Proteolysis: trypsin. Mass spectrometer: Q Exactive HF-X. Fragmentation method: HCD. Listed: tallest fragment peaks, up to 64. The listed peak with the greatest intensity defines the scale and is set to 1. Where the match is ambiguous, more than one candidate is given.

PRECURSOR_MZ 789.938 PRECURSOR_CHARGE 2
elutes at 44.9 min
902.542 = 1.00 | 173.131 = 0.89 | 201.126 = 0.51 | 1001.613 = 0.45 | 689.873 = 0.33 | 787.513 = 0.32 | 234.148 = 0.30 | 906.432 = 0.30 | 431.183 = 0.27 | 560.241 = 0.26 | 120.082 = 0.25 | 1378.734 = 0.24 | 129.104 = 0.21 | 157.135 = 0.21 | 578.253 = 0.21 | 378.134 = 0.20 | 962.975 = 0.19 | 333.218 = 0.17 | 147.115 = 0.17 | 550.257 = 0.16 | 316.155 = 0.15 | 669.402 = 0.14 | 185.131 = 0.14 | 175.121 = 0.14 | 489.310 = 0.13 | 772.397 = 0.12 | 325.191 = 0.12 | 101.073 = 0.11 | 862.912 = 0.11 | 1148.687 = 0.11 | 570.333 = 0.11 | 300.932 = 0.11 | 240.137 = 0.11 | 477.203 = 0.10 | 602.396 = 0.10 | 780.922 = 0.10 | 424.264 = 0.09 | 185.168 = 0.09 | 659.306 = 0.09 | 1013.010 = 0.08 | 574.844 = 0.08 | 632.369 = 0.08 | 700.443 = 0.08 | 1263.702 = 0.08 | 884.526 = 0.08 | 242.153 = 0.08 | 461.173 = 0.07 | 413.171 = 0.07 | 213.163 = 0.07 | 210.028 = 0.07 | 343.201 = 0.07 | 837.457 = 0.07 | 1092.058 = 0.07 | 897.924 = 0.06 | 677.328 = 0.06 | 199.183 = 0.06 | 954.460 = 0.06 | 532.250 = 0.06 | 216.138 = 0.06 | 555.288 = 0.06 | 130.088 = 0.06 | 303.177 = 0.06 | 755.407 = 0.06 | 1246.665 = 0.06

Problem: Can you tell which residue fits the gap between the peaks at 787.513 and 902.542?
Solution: Subtraction gives 115.029, which matches the residue mass of asparagine (N) with deamidation (115.027).

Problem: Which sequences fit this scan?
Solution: TVDDFVN(+0.98)GKLGVVSK - 0.99

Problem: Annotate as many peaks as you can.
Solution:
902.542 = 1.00 y9 | 173.131 = 0.89 a2 | 201.126 = 0.51 b2 | 1001.613 = 0.45 y10 | 689.873 = 0.33 y13++ | 787.513 = 0.32 y8 | 234.148 = 0.30 y2 | 906.432 = 0.30 none | 431.183 = 0.27 b4 | 560.241 = 0.26 b5-H2O | 120.082 = 0.25 imm F | 1378.734 = 0.24 y13 | 129.104 = 0.21 y1-H2O | 157.135 = 0.21 none | 578.253 = 0.21 b5 | 378.134 = 0.20 internal-DDF | 962.975 = 0.19 none | 333.218 = 0.17 y3 | 147.115 = 0.17 y1 | 550.257 = 0.16 a5 | 316.155 = 0.15 b3 | 669.402 = 0.14 none | 185.131 = 0.14 none | 175.121 = 0.14 none | 489.310 = 0.13 y5 | 772.397 = 0.12 none | 325.191 = 0.12 none | 101.073 = 0.11 none | 862.912 = 0.11 none | 1148.687 = 0.11 y11 | 570.333 = 0.11 none | 300.932 = 0.11 none | 240.137 = 0.11 none | 477.203 = 0.10 internal-VDDF | 602.396 = 0.10 y6 | 780.922 = 0.10 precursor-H2O++ | 424.264 = 0.09 none | 185.168 = 0.09 none | 659.306 = 0.09 b6-H2O | 1013.010 = 0.08 none | 574.844 = 0.08 y11++ | 632.369 = 0.08 none | 700.443 = 0.08 none | 1263.702 = 0.08 y12 | 884.526 = 0.08 y9-H2O | 242.153 = 0.08 none | 461.173 = 0.07 none | 413.171 = 0.07 b4-H2O | 213.163 = 0.07 none | 210.028 = 0.07 none | 343.201 = 0.07 internal-GVVS | 837.457 = 0.07 none | 1092.058 = 0.07 none | 897.924 = 0.06 none | 677.328 = 0.06 b6 | 199.183 = 0.06 none | 954.460 = 0.06 none | 532.250 = 0.06 none | 216.138 = 0.06 y2-H2O | 555.288 = 0.06 none | 130.088 = 0.06 y1-NH3 | 303.177 = 0.06 none | 755.407 = 0.06 none | 1246.665 = 0.06 none

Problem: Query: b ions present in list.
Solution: b2, b3, b4, b5 and b6.

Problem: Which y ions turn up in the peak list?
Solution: y1, y2, y3, y5, y6, y8, y9, y10, y11, y12 and y13.